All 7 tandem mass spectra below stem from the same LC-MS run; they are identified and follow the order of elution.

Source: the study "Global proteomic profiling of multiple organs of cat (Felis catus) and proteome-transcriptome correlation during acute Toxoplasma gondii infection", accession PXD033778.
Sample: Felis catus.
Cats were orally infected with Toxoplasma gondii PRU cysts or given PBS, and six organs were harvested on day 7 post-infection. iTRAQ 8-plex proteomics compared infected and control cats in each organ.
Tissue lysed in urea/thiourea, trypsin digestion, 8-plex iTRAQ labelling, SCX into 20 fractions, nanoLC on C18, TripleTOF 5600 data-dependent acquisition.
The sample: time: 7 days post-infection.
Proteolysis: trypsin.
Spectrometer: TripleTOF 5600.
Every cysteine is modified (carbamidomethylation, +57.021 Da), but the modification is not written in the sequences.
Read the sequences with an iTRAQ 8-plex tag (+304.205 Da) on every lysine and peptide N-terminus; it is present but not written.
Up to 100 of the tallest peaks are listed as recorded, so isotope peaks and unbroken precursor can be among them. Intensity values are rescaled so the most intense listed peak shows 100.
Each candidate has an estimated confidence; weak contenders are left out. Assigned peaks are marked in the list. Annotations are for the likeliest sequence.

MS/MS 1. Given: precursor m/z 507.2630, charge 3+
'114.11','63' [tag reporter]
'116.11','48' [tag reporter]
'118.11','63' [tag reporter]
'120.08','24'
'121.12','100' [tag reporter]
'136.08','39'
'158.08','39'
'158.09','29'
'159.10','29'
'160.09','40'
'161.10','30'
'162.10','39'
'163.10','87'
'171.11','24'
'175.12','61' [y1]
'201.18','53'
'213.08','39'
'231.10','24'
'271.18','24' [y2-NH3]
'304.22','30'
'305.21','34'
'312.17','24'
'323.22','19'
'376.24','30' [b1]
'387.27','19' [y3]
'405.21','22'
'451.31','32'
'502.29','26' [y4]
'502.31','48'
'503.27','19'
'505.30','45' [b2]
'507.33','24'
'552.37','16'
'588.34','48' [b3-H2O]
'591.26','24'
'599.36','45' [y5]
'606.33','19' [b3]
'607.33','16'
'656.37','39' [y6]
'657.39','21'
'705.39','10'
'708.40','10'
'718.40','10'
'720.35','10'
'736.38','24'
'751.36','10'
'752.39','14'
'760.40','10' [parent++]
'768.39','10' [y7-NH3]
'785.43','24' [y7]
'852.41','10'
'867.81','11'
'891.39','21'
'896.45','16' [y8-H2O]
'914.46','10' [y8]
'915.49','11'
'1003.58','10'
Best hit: AETEEGPDVLR [almost certain]
Mods: only the fixed ones | Formula: C57[13C]7H106N17[15N]O24 | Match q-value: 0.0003 | Precursor neutral mass: 1518.767 Da | Residues whose order the peaks leave open: V9-L10

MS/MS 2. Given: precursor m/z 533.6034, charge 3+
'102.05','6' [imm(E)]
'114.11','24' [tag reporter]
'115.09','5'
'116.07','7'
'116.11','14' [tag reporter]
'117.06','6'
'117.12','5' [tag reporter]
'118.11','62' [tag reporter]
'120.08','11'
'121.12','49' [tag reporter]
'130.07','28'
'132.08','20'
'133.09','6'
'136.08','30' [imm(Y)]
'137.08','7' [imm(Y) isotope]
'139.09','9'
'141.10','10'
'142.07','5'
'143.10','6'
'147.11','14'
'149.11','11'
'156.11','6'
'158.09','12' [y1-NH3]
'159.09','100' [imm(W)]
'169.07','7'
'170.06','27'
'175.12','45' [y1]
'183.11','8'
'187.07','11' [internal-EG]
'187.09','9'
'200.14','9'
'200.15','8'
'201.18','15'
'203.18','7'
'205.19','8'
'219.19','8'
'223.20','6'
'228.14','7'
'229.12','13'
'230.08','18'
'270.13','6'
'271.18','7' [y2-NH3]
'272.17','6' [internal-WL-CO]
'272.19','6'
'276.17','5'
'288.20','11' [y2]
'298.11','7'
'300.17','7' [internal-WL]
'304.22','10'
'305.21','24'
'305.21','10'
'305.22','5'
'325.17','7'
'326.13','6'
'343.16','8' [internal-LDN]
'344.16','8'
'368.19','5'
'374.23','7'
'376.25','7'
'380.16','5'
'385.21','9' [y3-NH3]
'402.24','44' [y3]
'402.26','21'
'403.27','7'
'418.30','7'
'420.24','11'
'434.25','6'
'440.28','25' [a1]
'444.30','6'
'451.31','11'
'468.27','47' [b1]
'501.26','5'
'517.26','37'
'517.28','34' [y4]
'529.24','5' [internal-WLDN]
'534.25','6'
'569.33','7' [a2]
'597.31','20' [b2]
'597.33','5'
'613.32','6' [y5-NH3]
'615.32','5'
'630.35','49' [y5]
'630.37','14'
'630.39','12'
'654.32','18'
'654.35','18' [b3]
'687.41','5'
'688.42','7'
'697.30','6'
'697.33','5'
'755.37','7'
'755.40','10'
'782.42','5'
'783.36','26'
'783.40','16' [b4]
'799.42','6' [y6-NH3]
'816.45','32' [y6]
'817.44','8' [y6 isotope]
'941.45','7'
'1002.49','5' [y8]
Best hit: YEGEWLDNLR [almost certain]
Mods: only the fixed ones | Formula: C65[13C]7H107N18[15N]O22 | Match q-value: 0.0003 | Precursor neutral mass: 1597.788 Da | Residues whose order the peaks leave open: none

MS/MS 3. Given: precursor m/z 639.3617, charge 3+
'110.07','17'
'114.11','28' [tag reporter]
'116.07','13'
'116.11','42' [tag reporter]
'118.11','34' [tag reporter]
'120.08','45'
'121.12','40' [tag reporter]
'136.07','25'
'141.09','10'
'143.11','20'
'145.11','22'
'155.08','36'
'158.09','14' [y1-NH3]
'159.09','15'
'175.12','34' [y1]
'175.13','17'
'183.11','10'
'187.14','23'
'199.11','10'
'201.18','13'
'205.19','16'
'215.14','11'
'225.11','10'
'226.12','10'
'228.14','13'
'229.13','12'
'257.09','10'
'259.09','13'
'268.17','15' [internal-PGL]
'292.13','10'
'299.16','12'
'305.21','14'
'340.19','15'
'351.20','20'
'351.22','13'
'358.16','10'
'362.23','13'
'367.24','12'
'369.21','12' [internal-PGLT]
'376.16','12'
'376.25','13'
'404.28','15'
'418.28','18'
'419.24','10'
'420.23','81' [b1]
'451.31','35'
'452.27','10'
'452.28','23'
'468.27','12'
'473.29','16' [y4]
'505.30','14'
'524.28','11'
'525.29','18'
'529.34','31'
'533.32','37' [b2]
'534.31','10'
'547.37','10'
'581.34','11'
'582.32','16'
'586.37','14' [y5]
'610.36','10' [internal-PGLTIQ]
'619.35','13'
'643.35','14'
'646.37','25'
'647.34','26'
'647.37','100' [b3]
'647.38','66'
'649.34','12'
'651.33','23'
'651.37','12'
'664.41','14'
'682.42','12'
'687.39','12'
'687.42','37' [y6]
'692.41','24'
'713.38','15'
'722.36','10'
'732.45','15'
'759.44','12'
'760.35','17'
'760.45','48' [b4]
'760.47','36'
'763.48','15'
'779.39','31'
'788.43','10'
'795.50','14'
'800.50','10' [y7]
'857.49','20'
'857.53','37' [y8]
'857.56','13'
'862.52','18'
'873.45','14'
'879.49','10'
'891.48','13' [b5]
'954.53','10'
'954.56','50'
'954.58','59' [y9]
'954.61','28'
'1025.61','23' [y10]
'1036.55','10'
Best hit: DLNIMAPGLTIQAVR [almost certain]
Mods: only the fixed ones | Formula: C77[13C]7H146N23[15N]O24S | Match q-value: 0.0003 | Precursor neutral mass: 1915.063 Da | Residues whose order the peaks leave open: Q12-V14

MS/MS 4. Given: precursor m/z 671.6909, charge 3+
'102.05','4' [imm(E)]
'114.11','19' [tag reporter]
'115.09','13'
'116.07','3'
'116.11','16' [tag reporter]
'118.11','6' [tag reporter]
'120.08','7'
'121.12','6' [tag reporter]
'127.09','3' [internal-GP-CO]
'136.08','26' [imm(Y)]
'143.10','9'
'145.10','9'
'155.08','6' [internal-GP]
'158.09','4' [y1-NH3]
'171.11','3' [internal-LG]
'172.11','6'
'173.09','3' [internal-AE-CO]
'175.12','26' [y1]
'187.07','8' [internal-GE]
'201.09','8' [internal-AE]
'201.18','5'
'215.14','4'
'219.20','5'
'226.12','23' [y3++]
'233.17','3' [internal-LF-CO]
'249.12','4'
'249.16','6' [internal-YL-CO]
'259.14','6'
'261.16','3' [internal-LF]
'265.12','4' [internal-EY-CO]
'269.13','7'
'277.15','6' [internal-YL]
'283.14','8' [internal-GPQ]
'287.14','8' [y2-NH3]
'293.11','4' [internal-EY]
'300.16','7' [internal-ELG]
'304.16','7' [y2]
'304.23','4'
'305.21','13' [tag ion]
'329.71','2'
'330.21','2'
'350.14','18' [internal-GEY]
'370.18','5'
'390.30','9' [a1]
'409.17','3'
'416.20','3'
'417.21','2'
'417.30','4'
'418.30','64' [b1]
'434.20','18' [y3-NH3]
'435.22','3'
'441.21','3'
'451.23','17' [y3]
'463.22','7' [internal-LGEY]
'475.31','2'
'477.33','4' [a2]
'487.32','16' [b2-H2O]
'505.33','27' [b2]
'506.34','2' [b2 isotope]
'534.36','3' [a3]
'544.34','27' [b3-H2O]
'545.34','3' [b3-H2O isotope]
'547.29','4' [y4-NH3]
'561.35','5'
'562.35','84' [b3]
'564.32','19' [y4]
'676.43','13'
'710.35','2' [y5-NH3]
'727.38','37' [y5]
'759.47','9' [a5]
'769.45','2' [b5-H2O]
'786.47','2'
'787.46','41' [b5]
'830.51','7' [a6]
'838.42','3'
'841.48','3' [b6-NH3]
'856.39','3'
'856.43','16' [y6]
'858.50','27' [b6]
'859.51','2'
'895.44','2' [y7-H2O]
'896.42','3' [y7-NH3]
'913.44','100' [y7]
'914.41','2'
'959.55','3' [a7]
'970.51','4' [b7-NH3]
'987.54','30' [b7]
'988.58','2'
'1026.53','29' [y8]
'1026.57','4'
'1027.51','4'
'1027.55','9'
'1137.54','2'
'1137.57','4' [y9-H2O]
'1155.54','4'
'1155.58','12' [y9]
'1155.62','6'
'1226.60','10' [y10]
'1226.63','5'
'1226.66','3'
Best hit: LSGPQAELGEYLFER [almost certain]
Mods: only the fixed ones | Formula: C84[13C]7H141N22[15N]O28 | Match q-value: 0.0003 | Precursor neutral mass: 2012.051 Da | Residues whose order the peaks leave open: P4-Q5

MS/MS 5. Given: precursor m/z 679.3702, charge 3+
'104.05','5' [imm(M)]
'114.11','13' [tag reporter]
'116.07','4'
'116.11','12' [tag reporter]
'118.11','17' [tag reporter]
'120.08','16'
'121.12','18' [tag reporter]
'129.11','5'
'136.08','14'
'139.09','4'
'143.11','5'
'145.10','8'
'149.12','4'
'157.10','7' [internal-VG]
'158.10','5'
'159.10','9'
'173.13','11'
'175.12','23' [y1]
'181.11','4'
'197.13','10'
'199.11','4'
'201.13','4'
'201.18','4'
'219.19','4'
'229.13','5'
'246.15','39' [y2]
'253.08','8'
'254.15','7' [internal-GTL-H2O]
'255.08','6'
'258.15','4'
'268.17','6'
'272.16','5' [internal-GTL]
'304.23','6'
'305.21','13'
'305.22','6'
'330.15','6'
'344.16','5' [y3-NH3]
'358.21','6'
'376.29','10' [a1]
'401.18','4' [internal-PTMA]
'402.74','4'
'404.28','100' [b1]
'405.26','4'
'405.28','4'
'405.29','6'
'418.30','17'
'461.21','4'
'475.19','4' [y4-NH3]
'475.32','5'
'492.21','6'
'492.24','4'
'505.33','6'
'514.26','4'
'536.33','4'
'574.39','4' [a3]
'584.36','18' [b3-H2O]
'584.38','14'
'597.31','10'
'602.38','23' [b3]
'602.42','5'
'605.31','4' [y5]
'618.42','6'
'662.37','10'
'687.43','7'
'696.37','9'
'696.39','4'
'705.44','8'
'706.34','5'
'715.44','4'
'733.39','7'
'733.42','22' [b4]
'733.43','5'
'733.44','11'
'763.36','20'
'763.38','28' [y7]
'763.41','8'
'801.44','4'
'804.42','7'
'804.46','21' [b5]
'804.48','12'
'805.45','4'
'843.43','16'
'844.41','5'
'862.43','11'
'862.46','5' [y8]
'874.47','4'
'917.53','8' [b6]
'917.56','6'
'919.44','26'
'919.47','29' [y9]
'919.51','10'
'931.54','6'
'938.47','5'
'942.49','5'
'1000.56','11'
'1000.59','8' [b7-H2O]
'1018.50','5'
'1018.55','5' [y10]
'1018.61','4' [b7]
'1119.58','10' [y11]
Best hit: VPTMALTVGVGTLMDAR [almost certain]
Mods: only the fixed ones | Formula: C81[13C]7H154N23[15N]O26S2 | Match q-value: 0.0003 | Precursor neutral mass: 2035.089 Da | Residues whose order the peaks leave open: P2-T3, G11-T12, L13-D15

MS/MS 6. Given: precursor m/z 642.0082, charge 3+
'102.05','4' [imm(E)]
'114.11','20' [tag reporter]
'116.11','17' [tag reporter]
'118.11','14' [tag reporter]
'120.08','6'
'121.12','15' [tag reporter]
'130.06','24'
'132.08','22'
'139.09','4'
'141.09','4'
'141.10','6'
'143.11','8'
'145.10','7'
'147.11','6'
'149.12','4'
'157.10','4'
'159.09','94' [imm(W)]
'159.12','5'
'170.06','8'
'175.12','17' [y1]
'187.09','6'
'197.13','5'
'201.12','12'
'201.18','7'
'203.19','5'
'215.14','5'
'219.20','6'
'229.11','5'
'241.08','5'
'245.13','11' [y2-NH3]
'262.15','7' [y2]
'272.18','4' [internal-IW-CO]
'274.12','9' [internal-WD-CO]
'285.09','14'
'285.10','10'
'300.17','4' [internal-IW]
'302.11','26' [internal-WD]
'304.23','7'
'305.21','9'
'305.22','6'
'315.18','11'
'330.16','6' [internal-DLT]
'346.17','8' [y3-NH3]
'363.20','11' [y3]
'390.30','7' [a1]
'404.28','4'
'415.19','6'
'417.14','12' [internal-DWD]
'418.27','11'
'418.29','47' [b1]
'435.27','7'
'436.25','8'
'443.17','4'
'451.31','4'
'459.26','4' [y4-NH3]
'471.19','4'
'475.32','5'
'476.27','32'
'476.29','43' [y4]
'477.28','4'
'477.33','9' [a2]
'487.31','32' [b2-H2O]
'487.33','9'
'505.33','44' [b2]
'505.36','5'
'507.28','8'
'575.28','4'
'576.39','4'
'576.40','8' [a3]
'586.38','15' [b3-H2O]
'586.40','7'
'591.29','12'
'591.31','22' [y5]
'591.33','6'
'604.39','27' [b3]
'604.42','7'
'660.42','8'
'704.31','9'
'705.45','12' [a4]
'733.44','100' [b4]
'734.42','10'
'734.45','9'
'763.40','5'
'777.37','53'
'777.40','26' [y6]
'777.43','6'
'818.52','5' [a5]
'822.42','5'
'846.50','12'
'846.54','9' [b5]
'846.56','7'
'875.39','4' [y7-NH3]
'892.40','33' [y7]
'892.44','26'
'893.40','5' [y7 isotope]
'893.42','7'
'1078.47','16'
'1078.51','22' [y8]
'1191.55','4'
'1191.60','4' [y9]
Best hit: LSVEIWDWDLTSR [almost certain]
Mods: only the fixed ones | Formula: C81[13C]7H134N21[15N]O26 | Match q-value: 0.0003 | Precursor neutral mass: 1923.003 Da | Residues whose order the peaks leave open: none

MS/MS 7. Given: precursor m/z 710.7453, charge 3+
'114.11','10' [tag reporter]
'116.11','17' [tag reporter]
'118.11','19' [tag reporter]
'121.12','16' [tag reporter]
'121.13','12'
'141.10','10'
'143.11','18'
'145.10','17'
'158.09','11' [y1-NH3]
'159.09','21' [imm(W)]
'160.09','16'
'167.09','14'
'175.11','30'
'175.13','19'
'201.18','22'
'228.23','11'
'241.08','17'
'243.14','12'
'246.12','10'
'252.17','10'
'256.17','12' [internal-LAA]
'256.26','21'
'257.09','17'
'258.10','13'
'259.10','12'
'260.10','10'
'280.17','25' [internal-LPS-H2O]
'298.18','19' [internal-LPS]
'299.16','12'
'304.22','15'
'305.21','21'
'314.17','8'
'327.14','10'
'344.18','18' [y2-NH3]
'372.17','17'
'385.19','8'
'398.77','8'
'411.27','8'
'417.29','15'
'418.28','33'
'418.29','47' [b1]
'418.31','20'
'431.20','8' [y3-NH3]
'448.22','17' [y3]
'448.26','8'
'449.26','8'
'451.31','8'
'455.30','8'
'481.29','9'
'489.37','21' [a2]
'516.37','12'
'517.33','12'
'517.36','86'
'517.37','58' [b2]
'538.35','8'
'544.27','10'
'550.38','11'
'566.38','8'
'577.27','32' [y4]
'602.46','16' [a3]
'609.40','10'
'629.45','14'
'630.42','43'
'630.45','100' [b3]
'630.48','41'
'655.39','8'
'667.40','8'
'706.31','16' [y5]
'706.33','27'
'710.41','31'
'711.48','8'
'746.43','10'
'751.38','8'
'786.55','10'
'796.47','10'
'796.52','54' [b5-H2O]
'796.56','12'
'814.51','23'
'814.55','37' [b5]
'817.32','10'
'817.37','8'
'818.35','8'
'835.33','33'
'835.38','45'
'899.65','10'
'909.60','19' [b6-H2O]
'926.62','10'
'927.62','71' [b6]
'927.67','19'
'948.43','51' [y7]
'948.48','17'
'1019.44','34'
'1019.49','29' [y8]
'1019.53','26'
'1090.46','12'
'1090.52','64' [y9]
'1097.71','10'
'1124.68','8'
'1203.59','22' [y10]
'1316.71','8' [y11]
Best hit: LVLPSLLAALEEESWR [almost certain]
Mods: only the fixed ones | Formula: C91[13C]7H160N23[15N]O28 | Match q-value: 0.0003 | Precursor neutral mass: 2129.214 Da | Residues whose order the peaks leave open: P4-S5, L10-E11, S14-R16